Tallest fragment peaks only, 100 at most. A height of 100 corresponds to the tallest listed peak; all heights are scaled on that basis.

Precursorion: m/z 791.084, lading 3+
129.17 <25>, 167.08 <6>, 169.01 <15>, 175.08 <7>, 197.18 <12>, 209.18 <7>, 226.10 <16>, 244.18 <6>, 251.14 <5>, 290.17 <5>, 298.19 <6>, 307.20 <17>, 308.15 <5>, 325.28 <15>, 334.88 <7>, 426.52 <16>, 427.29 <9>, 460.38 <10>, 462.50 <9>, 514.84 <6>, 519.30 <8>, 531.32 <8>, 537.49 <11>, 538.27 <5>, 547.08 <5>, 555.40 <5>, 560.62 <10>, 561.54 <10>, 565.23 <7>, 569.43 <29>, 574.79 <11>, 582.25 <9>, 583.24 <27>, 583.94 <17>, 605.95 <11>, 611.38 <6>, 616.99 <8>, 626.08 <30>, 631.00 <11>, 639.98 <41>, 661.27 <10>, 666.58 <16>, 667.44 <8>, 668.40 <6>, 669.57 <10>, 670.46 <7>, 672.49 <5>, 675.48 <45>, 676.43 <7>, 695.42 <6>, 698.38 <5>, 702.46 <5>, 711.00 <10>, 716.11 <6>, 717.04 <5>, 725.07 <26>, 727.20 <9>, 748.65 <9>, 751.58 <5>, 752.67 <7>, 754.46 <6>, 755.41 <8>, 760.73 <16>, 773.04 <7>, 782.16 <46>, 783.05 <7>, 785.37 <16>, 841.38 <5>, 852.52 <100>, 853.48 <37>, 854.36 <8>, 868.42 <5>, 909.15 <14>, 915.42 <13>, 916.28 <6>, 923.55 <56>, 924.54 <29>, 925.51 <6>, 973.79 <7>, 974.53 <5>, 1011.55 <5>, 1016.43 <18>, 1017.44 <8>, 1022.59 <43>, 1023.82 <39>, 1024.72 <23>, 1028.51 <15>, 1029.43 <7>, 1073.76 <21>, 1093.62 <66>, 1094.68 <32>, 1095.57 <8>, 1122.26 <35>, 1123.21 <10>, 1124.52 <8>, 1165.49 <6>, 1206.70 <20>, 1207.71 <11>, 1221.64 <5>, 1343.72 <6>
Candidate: KPVTEAQNC(cam)HLAVAPSHAVVSR
Certainty: confident, 99%
Other possibilities: none close
Chemical formula: C101H167N33O31S
Labelled peaks:
852.52,y8
1093.62,y11
923.55,y9
675.48,b12(2+)
1022.59,y10
639.98,b11(2+)
853.48,y8 iso1
1122.26,y21(2+)
1094.68,y11 iso1
924.54,y9 iso1
583.24,b10(2+)
725.07,b13(2+)
1073.76,y20(2+)
1206.70,y12
307.20,b3-H2O
666.58,b12-H2O(2+)
760.73,b14(2+)
226.10,b2
785.37,precursor-H2O(3+)
1028.51,b9
325.28,b3
909.15,y17(2+)
1207.71,y12 iso1
631.00,b11-H2O(2+)
460.38,y4
462.50,y9(2+)
748.65,y21(3+)
531.32,y5
755.41,y7
175.08,y1
334.88,y6(2+)
209.18,b2-NH3
1029.43,b9 iso1
754.46,b7
514.84,b9(2+)
1343.72,y13
1165.49,b10
244.18,y2-H2O
868.42,b8
555.40,b5
672.49,y13(2+)
1011.55,b9-NH3

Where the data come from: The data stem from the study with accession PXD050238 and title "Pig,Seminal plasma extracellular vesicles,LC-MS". Organism: Sus scrofa domesticus. Sample conditions: strain: Yorkshire; material: seminal plasma extracellular vesicles; extract: ultracentrifugation-isolated vesicles, urea lysis, FASP trypsin digest. The sample was digested using trypsin. Measured on Orbitrap Fusion (HCD). Fragment masses are of low resolution, good to about 0.5 m/z.